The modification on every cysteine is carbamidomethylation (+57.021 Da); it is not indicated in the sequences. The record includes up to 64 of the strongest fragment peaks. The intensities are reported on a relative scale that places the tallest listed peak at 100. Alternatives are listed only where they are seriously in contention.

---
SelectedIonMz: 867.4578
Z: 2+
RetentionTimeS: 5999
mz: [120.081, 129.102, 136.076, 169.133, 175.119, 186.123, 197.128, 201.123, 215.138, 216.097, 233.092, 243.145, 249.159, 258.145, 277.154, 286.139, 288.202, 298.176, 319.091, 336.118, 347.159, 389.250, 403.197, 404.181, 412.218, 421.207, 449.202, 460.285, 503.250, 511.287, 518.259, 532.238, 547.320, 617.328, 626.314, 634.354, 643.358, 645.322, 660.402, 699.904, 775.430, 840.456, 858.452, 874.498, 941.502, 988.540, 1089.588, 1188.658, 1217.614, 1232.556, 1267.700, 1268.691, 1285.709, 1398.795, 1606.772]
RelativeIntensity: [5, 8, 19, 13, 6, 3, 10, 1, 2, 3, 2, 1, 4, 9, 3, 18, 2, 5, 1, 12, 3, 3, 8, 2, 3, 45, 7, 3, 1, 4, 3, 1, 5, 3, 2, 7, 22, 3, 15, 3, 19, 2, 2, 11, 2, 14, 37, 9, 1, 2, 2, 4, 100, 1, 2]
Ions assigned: y1 (175.12), y2 (288.20), y3 (389.25), y4 (460.29), y5 (547.32), y6 (660.40), y7 (775.43), y8 (874.50), y9 (988.54), y10 (1089.59), y11 (1188.66), y12 (1285.71), y12++ (643.36), y13 (1398.80), y13++ (699.90), b3 (336.12), b4 (449.20), b6 (645.32), y12-H2O (1267.70), y12-NH3 (1268.69), y12-H2O++ (634.35), a4 (421.21), a6 (617.33), p-H2O++ (858.45), internal-PV-CO (169.13), internal-PV (197.13), internal-VT (201.12), internal-TL (215.14), internal-TN (216.10), internal-DGL (286.14), internal-PVT (298.18), internal-PVTN (412.22), internal-PVTNV (511.29), internal-PVTNVN(deam) (626.31), imm(Y) (136.08)
ID: YDGLPVTNVN(deam)LSATLR, almost certain, 99%
Modified residues: deamidation on N10
Calculated mass: 1732.8996 Da
Precursor error: +0.9 ppm
Share of listed intensity explained: 87%
Bonds covered: 13 of 15
Measured neutral mass: 1732.901 Da
Order taken from the database: Y1-G3

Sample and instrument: Protein digestion was performed with trypsin. Instrument of acquisition: Q Exactive HF.